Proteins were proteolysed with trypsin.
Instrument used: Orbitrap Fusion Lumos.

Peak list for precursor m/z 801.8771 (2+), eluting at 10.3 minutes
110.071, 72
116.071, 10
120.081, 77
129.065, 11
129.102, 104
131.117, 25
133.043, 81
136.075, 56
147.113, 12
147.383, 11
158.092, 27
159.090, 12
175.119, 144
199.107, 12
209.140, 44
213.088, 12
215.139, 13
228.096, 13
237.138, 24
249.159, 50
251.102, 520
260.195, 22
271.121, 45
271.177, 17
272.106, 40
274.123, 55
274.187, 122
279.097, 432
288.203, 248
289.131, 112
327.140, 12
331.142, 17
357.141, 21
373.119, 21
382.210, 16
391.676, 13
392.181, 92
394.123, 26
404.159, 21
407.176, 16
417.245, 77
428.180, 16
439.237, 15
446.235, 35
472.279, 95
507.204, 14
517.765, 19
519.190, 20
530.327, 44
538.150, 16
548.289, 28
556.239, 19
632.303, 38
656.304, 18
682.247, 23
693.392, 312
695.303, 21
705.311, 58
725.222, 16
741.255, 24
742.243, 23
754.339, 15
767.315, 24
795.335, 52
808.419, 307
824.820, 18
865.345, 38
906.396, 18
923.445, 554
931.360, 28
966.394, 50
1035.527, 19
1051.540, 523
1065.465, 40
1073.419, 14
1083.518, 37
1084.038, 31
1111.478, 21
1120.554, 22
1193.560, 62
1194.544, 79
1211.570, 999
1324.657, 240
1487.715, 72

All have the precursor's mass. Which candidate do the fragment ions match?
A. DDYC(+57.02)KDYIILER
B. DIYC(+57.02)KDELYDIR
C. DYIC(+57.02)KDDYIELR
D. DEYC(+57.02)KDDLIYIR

C fits best. The counts of b and y ions that match are 7 for A, 9 for B, 15 for C and 3 for D.

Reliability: 99%
Peak assignments: immonium C(cam) 133.043 | immonium Y 136.075 | y1-NH3 158.092 | y1 175.119 | a2 251.102 | y2-NH3 271.177 | internal IC(+57.02) 274.123 | b2 279.097 | y2 288.203 | internal C(+57.02)K 289.131 | b3 392.181 | internal DDY 394.123 | internal C(+57.02)KD 404.159 | y3 417.245 | internal DDYI 507.204 | y8-NH3²⁺ 517.765 | internal C(+57.02)KDD 519.190 | y4 530.327 | y5 693.392 | b6 795.335 | y6 808.419 | y7 923.445 | y8 1051.540 | b8 1073.419 | y9-H2O 1193.560 | y9-NH3 1194.544 | y9 1211.570 | y10 1324.657 | y11 1487.715